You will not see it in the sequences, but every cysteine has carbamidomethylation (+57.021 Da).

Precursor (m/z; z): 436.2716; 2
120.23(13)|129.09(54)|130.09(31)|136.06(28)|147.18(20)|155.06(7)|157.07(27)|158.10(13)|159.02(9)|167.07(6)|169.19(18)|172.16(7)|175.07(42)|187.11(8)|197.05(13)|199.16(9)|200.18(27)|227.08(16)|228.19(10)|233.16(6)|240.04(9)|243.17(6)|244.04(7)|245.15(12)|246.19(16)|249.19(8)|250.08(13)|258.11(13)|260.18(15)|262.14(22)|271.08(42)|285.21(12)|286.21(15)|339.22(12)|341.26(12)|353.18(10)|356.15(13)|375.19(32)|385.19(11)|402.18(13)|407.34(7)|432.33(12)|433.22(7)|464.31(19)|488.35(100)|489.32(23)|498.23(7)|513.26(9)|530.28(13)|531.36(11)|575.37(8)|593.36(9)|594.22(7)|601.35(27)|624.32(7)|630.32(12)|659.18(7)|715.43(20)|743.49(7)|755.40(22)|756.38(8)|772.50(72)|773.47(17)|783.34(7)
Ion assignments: 175.07 = y1, 262.14 = y2, 375.19 = y3, 488.35 = y4, 601.35 = y5, 715.43 = y6, 772.50 = y7, 157.07 = b2, 271.08 = b3, 244.04 = y2-H2O, 755.40 = y7-NH3, 593.36 = b6-NH3, 129.09 = a2, 243.17 = a3, 489.32 = y4 isotope, 756.38 = y7-NH3 isotope, 773.47 = y7 isotope
Possible identities:
- VGNILLSR (confidence 0.99)
Chemical formula: C38H70N12O11
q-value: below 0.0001
Taxon: Mycolicibacterium smegmatis
Order not fixed by the main ion series: none

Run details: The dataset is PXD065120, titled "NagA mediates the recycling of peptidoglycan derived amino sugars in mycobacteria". The sample derives from Mycolicibacterium smegmatis. Sample conditions: material: whole cells; medium: Middlebrook 7H9; time: mid-exponential phase (OD600 0.8); genotype: nagA deletion mutant. Peptides were generated by digestion with trypsin. Acquisition was done on Orbitrap Fusion. Fragment m/z values are accurate only to about 0.5.